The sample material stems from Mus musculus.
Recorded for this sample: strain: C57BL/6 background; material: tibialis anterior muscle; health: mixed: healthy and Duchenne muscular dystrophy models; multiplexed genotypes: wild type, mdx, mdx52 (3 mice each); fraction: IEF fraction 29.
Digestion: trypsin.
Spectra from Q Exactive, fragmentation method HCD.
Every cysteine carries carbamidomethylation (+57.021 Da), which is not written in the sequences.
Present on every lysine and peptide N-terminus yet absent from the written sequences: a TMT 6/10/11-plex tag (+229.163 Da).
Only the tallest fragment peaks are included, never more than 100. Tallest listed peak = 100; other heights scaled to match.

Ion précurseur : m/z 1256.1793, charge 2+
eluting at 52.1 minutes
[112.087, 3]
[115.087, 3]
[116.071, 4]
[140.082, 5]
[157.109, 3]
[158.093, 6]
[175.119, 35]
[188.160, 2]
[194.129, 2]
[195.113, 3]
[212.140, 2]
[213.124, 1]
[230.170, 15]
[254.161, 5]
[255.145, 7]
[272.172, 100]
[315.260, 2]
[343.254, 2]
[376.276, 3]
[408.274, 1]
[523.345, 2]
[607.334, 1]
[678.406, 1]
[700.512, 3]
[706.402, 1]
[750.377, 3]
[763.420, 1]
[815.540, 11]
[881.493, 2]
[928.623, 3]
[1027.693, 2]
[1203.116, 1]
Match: LKDIVGSEAFQDYVTDPR (90%)
Precursor mass error: +0.7 ppm
Explained intensity: 86%
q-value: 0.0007
Protein match: Ryanodine receptor 1 (Ryr1, E9PZQ0)
Species: Mus musculus
Measured neutral mass: 2510.344 Da
Matched peaks: 112.09 (R-NH3 immonium), 157.11 (y1-H2O), 158.09 (y1-NH3), 175.12 (y1), 230.17 (intact tag), 254.16 (y2-H2O), 255.15 (y2-NH3), 272.17 (y2), 315.26 (a1), 343.25 (b1), 700.51 (b2), 750.38 (y6), 815.54 (b3), 881.49 (b12^2), 928.62 (b4), 1027.69 (b5)